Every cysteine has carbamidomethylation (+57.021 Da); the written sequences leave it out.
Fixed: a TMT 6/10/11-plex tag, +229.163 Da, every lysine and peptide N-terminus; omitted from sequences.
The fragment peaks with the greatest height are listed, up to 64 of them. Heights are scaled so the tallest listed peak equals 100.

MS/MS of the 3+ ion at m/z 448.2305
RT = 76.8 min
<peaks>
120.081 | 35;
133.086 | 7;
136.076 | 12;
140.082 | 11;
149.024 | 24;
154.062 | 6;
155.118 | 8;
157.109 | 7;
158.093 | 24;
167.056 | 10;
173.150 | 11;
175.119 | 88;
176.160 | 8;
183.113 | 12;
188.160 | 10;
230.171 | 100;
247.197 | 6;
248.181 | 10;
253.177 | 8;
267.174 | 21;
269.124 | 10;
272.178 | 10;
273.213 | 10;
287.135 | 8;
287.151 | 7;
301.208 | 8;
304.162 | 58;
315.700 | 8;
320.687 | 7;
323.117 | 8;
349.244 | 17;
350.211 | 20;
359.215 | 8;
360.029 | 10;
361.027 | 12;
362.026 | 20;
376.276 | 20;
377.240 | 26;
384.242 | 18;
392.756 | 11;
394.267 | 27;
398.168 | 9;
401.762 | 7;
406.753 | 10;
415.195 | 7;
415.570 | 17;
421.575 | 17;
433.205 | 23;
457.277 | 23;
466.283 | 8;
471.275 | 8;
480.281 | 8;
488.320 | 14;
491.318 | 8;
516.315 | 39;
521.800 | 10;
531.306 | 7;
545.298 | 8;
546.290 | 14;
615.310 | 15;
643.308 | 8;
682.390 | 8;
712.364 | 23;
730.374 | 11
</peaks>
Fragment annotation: 175.119 y1 +R | 304.162 y2 +E | 433.205 y3 +E | 546.290 y4 +L | 377.240 b1 +F | 267.174 b2++ +R | 315.700 b3++ +P | 157.109 y1-H2O | 158.093 y1-NH3 | 287.135 y2-NH3 | 415.195 y3-H2O | 615.310 y5-H3PO4 | 712.364 y6-H3PO4 | 516.315 b2-NH3 | 350.211 b4-H3PO4++ | 406.753 b5-H3PO4++ | 471.275 b6-H3PO4++ | 349.244 a1 | 415.570 prec-H3PO4+++ | 120.081 immonium F | 230.171 tag ion
Assignment: FRPS(ph)LEER
How sure: 0.99
PTMs: phosphorylation on S4; Molecular formula: C53[13C]4H93N15[15N]O19P; Calculated mass: 1341.6645 Da; Error: +3.8 ppm; Bond coverage: 7 of 7; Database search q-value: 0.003; Observed mass: 1341.670 Da; Residues the ladder does not order: none

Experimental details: Source species: Mus musculus. Proteins were digested with trypsin. Mass spectrometer Q Exactive, fragmentation HCD.